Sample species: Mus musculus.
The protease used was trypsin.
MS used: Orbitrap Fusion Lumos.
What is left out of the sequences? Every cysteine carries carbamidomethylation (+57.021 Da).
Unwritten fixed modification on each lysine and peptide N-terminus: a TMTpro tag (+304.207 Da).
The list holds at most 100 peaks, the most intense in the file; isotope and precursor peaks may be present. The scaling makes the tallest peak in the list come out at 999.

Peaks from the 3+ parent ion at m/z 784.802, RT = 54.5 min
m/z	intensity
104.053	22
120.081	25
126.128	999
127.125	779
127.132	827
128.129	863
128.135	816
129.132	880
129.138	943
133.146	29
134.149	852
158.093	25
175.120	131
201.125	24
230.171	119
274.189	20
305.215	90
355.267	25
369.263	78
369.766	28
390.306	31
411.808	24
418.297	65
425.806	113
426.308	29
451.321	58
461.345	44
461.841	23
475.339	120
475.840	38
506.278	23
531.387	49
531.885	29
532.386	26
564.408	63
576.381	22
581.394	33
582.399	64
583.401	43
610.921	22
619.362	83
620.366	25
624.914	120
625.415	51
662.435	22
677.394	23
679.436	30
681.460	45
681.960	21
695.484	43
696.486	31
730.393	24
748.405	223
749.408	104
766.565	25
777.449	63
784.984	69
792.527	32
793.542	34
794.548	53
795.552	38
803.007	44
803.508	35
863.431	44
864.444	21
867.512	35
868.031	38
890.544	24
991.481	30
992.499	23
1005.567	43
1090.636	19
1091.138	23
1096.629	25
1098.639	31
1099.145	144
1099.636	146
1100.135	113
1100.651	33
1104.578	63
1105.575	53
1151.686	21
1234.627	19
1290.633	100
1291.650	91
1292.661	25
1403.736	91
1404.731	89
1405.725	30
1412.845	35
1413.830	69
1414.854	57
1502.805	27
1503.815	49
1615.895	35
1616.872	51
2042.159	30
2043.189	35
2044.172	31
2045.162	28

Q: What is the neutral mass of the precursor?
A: Neutral mass = 3 × (m/z − 1.00728) = 2351.384 Da.

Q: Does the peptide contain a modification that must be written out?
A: Nope.

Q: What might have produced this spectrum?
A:
- KLVLGELQDELMTVR: confident

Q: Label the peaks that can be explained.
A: 104.053 = imm(M); 126.128 = tag reporter; 127.125 = tag reporter; 127.132 = tag reporter; 128.129 = tag reporter; 128.135 = tag reporter; 129.132 = tag reporter; 129.138 = tag reporter; 133.146 = tag reporter; 134.149 = tag reporter; 158.093 = y1-NH3; 175.120 = y1; 201.125 = TV internal; 274.189 = y2; 305.215 = whole tag; 369.263 = b1++; 369.766 = b1++ iso1; 425.806 = b2++; 426.308 = b2++ iso1; 475.339 = b3++; 475.840 = b3++ iso1; 506.278 = y4; 619.362 = y5; 620.366 = y5 iso1; 624.914 = b6++; 625.415 = b6++ iso1; 681.460 = b7++; 681.960 = b7++ iso1; 730.393 = y6-H2O; 748.405 = y6; 749.408 = y6 iso1; 803.007 = b9++; 803.508 = b9++ iso1; 863.431 = y7; 867.512 = b10++; 991.481 = y8; 1104.578 = y9; 1105.575 = y9 iso1; 1290.633 = y11; 1403.736 = y12; 1404.731 = y12 iso1; 1405.725 = y12 iso2; 1502.805 = y13; 1503.815 = y13 iso1; 1615.895 = y14

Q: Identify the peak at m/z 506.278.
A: Peak at m/z 506.278, assigned y4: the last 4 residues (MTVR), charge 1+.